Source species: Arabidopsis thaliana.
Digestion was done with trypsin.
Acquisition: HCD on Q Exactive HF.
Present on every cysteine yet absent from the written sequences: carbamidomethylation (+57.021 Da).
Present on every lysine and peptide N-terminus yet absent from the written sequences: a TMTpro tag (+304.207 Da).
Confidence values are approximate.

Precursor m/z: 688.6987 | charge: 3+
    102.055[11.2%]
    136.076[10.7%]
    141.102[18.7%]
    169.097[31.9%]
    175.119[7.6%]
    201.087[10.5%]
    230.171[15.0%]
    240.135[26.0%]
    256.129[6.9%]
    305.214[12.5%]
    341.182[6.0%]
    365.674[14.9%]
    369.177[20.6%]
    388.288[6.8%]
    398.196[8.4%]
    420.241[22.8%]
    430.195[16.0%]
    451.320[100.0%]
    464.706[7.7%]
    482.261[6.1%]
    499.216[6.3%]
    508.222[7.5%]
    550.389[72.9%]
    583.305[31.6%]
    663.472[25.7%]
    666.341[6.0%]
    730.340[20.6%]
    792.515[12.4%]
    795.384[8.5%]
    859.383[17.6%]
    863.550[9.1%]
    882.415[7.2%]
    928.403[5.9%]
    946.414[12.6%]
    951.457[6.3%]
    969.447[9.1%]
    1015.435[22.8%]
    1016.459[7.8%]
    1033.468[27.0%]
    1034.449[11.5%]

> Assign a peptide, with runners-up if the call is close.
{"DYM[Oxidation]ESSPAAELVK": "99%"}

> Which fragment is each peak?
Imm-E (102.06), Imm-Y (136.08), int PA-CO (141.10), int PA (169.10), int AE (201.09), int PAA (240.14), int SPA (256.13), whole tag (305.21), int PAAE (369.18), b1 (420.24), y1 (451.32), int PAAEL (482.26), y2 (550.39), b2 (583.31), y3 (663.47), b3-CH4SO (666.34), b3 (730.34), y4 (792.52), b4-CH4SO (795.38), b4 (859.38), y5 (863.55), b5-CH4SO (882.42), b5-H2O (928.40), b5 (946.41), b6-CH4SO (969.45), b6-H2O (1015.44)

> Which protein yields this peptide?
Phosphoenolpyruvate carboxylase 2 (PPC2, Q5GM68), residues 921 to 933; number of other genes with the same peptide: 2.

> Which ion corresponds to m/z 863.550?
Ion: y5. m/z: 863.550. Corresponds to the last 5 residues (AELVK), charge 1+.